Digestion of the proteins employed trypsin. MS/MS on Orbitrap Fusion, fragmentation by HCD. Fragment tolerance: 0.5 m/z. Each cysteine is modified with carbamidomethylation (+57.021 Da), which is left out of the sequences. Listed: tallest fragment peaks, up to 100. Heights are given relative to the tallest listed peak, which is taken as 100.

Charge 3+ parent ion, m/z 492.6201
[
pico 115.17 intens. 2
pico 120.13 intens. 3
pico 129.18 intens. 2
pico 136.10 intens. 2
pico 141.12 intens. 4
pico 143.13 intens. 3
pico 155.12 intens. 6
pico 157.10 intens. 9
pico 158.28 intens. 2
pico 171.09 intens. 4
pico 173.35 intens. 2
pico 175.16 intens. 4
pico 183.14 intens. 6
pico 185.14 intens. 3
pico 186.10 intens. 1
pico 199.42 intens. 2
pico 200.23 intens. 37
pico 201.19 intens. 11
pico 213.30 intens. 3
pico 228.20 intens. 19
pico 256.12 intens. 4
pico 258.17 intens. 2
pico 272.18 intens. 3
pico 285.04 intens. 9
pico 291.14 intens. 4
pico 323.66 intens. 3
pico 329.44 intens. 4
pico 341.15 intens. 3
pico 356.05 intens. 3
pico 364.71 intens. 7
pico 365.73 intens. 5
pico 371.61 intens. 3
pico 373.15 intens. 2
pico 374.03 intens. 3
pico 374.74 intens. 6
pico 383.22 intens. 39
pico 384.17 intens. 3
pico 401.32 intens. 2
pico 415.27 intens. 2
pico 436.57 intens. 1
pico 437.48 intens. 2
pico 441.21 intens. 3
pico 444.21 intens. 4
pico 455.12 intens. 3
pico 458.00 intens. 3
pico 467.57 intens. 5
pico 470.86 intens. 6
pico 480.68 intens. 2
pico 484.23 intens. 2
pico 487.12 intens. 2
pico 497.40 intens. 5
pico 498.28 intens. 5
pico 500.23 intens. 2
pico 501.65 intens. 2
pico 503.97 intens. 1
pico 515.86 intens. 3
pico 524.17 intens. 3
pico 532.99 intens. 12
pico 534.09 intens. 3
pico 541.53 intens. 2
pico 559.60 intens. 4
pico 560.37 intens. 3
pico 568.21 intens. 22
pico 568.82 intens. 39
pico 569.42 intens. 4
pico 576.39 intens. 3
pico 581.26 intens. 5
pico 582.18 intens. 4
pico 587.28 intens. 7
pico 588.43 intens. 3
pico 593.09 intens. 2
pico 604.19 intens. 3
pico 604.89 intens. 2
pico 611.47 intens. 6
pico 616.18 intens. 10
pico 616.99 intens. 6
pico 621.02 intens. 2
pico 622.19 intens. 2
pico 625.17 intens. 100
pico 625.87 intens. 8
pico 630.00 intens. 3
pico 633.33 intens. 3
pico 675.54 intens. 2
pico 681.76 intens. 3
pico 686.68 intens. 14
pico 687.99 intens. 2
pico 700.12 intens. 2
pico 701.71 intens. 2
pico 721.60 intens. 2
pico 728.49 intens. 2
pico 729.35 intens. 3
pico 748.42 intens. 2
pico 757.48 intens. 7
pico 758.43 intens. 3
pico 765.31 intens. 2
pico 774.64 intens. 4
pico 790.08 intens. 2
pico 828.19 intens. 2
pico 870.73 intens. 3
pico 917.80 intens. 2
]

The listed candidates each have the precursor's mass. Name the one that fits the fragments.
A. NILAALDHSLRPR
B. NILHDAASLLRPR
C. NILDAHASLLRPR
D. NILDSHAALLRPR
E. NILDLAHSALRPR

Candidate A, NILAALDHSLRPR.

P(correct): 0.99
Assignments: y1 at 175.16, y2 at 272.18, y6 2+ at 383.22, y9 2+ at 532.99, y10 2+ at 568.82, y11 2+ at 625.17, b2 at 228.20, b3 at 341.15, y1-H2O at 157.10, a2 at 200.23, y11-H2O 2+ or y11-NH3 2+ at 616.18